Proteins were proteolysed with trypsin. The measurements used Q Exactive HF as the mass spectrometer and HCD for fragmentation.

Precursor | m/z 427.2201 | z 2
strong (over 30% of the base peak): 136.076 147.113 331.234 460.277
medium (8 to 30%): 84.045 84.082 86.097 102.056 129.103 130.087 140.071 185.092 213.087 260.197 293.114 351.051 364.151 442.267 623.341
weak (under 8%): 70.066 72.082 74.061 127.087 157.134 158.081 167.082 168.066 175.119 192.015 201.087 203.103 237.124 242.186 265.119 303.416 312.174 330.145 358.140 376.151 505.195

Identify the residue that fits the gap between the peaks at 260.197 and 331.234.
The two peaks differ by 71.037; this matches alanine (A), residue mass 71.037.

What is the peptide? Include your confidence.
#1 ETYEALK: very high

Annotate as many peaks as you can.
[(136.076, "Y immonium"), (147.113, "y1+"), (331.234, "y3+"), (460.277, "y4+"), (623.341, "y5+"), (260.197, "y2+"), (293.114, "internal YE"), (442.267, "y4-H2O+"), (129.103, "y1-H2O+"), (130.087, "y1-NH3+"), (364.151, "internal YEA"), (86.097, "L/I immonium"), (102.056, "a1+"), (84.082, "K-NH3 immonium"), (84.045, "E-H2O immonium"), (213.087, "b2-H2O+"), (265.119, "internal TY"), (74.061, "T immonium"), (312.174, "y5++"), (203.103, "a2+"), (201.087, "internal EA"), (376.151, "b3-H2O+"), (237.124, "internal TY-CO"), (505.195, "b4-H2O+"), (242.186, "y2-H2O+")]